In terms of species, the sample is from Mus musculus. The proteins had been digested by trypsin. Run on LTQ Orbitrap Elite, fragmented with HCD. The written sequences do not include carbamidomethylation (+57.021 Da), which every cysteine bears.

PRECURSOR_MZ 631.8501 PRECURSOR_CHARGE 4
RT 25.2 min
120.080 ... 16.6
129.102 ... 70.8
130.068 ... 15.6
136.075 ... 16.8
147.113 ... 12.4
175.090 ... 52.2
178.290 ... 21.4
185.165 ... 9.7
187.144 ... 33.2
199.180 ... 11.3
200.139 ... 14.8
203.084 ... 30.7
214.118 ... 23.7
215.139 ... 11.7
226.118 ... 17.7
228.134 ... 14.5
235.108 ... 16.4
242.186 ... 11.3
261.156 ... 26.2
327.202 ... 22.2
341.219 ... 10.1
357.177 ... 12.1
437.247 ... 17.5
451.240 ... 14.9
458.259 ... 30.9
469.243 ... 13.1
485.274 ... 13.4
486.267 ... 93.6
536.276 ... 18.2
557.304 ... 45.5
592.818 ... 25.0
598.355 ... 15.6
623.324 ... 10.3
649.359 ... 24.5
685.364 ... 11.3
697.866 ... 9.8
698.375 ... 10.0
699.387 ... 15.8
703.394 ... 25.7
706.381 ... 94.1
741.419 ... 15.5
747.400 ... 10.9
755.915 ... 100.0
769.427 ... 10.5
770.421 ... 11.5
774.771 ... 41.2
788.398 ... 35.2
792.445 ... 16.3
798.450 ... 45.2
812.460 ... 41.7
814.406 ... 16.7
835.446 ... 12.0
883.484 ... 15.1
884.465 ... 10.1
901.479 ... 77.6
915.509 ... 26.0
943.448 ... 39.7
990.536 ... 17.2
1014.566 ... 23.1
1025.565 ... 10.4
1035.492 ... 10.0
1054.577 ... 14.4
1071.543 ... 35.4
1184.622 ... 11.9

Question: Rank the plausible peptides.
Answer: MATLKDQLIVNLLKEEQAPQNK (prob. 99%)

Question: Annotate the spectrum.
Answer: 129.102 (y1-H2O) | 147.113 (y1) | 175.090 (a2) | 187.144 (TL-CO internal) | 200.139 (NL-CO internal) | 203.084 (b2) | 214.118 (VN internal) | 215.139 (TL internal) | 226.118 (PQ internal) | 228.134 (NL internal) | 242.186 (LK internal) | 261.156 (y2) | 327.202 (IVN internal) | 341.219 (NLL internal) | 357.177 (DQL internal) | 451.240 (b8²⁺) | 458.259 (TLKD internal) | 469.243 (y4-NH3) | 485.274 (LKDQ internal) | 486.267 (y4) | 536.276 (y9²⁺) | 557.304 (y5) | 592.818 (y10²⁺) | 649.359 (y11²⁺) | 685.364 (y6) | 697.866 (y12-NH3²⁺) | 703.394 (y18³⁺) | 706.381 (y12²⁺) | 747.400 (y13-NH3²⁺) | 755.915 (y13²⁺) | 774.771 (y20³⁺) | 788.398 (b7) | 798.450 (y21³⁺) | 812.460 (y14²⁺) | 814.406 (y7) | 901.479 (b8) | 943.448 (y8) | 990.536 (y17²⁺) | 1014.566 (b9) | 1071.543 (y9) | 1184.622 (y10)

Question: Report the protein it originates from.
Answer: L-lactate dehydrogenase A chain (Ldha, P06151), residues 1 to 22.

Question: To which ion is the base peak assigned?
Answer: m/z 755.915 represents y13²⁺, namely the last 13 residues (VNLLKEEQAPQNK), charge 2+.

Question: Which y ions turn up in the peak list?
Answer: y1, y2, y4, y5, y6, y7, y8, y9, y10, y11, y12, y13, y14, y17, y18, y20 and y21.